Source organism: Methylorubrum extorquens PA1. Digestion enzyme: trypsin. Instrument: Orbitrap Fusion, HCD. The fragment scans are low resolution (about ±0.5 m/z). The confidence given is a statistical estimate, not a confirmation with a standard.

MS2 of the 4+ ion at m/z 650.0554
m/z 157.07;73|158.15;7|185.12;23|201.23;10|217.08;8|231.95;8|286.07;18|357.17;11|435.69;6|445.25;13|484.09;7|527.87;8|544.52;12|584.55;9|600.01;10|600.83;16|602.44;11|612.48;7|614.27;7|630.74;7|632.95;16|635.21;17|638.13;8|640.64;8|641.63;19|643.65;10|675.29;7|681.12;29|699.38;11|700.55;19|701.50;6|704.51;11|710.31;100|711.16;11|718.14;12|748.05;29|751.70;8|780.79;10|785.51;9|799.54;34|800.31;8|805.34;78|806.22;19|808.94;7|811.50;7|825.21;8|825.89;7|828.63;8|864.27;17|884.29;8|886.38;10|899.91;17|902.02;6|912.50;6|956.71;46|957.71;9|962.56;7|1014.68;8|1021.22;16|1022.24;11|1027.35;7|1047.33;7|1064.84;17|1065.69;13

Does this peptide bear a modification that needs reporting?
No.

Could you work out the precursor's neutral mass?
The neutral mass is 2596.192 Da, from (m/z − 1.00728) × 4.

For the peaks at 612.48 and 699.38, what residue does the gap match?
A residue mass of 87.03, that of serine (S), matches the observed gap of 86.90.

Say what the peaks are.
231.95 is y2 +GR; 612.48 is y5 +HNE; 699.38 is y6 +S; 1027.35 is y9 +EAQ; 718.14 is y13++; 799.54 is y14++ +Y; 864.27 is y15++ +E; 899.91 is y16++ +A; 956.71 is y17++ +N; 638.13 is y17+++; 1021.22 is y18++ +E; 1064.84 is y19++ +S; 710.31 is y19+++; 805.34 is y22+++ +GDL; 185.12 is b2 +AL; 357.17 is b4 +GD; 886.38 is b17++; 157.07 is a2 or y1-H2O; 681.12 is y18+++ or y6-H2O

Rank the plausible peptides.
ALGDLSENAEYHAAKEAQSHNEGR
Probability correct: 99%
Next best: n/a

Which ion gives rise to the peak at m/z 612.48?
Ion y5 is the peak at m/z 612.48: the last 5 residues (HNEGR), charge 1+.